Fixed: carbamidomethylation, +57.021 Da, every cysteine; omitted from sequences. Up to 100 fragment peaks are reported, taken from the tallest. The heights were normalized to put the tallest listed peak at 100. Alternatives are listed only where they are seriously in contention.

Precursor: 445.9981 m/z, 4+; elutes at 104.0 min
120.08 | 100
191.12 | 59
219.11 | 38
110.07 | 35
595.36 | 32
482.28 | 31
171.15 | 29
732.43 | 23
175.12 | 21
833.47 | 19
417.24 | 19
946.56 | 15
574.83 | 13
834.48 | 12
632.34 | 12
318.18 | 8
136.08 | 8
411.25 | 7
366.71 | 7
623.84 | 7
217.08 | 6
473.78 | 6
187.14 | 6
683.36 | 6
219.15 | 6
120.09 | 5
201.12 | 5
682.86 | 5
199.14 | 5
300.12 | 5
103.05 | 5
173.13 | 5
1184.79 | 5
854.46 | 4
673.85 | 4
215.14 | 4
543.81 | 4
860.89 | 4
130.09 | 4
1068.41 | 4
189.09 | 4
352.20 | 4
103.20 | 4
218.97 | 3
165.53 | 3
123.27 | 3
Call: AFVVTDTTLTHLAVHR (confidence 0.99)
Modified residues: none
Formula: C80H129N23O23
Monoisotopic mass: 1779.9632 Da
Precursor mass error: +0.1 ppm
Bonds covered: 12 of 15
Source protein: Plexin-A3 (PLXNA3, P51805)
Position in protein: 25-40
Measured neutral mass: 1779.963 Da
Order not fixed by the main ion series: A1-F2, V14-H15
Matched peaks: {"110.07": "Imm-H", "120.08": "Imm-F", "171.15": "int VV-CO", "173.13": "int VT-CO", "175.12": "y1", "187.14": "int TL-CO", "189.09": "int TD-CO", "191.12": "a2", "199.14": "int VV", "201.12": "int VT", "215.14": "int TL", "217.08": "int TD", "219.11": "b2", "318.18": "b3", "352.20": "int LTH", "366.71": "y6++", "411.25": "y3", "417.24": "y7++", "473.78": "y8++", "482.28": "y4", "574.83": "y10++", "595.36": "y5", "623.84": "y11-NH3++", "632.34": "y11++", "673.85": "y12-H2O++", "682.86": "y12++", "683.36": "y12++ 13C", "732.43": "y6", "833.47": "y7", "946.56": "y8"}

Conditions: The biological source of the sample is Homo sapiens. Experimental condition: material: cultured cells; method: SILAC triplex (light, medium, heavy), Q Exactive HCD DDA; mixed cell types: embryonic stem cells, embryonic stem cell-derived MSC, bone marrow-derived MSC; extract: cytosolic protein fraction; fraction: 9. Proteolysis: trypsin. Fragmentation = HCD.